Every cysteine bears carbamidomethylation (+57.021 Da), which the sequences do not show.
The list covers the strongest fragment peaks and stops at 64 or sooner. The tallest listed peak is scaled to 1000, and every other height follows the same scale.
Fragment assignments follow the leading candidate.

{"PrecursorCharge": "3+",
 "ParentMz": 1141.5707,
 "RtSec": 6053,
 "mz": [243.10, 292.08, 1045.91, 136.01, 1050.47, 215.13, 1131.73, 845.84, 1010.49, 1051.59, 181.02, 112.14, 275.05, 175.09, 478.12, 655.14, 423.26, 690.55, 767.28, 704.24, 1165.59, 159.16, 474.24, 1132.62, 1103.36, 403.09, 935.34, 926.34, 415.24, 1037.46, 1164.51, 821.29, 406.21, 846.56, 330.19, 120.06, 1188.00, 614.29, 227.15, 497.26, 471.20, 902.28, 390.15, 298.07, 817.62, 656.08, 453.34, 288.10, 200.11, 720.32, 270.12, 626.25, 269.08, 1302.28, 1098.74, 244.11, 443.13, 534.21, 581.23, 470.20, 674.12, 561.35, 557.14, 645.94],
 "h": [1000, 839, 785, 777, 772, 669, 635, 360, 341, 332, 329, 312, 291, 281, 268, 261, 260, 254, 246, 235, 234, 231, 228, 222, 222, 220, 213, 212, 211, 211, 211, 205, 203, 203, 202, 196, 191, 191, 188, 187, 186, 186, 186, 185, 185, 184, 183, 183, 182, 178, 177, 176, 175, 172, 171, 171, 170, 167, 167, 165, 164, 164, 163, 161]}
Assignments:
ion	m/z
y1 +R	175.09
y5	581.23
y7 +SV	767.28
y9^2 +LL	497.26
y10 +G	1050.47
y11 +N	1164.51
y15^2	817.62
y16^2 +G	845.84
y19^2 +NTI	1010.49
y20^2 +A	1045.91
y23^2 +IGN	1188.00
b2 +LE	243.10
b3 +Y	406.21
b4 +Q	534.21
b5 +W	720.32
b6 +T	821.29
b7 +N	935.34
a2	215.13
Imm-Y	136.01
Imm-W	159.16
y10 iso1	1051.59
Putative IDs:
#1 LEYQWTNNIGNANTIGTRPDNGLLSVGVSYR - 0.90
Modified residues: none
Elemental formula: C149H232N44O49
Theoretical neutral mass: 3421.7015 Da
Precursor error: -3.3 ppm
Share of listed intensity explained: 44%
Backbone bonds with an ion: 17 of 30
Neutral mass: 3421.690 Da
Stretches of unproven order: L1-E2, I9-N11, N13-I15, T17-D20, S25-V26, G27-Y30

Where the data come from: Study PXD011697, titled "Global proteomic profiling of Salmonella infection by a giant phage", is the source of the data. Organism(s): Salmonella phage SPN3US. Sample details: material: cells; medium: M9CA medium with glucose. Proteins were digested with trypsin. The peptides were measured on Orbitrap Fusion Lumos. Fragment masses are of low resolution, good to about 0.5 m/z.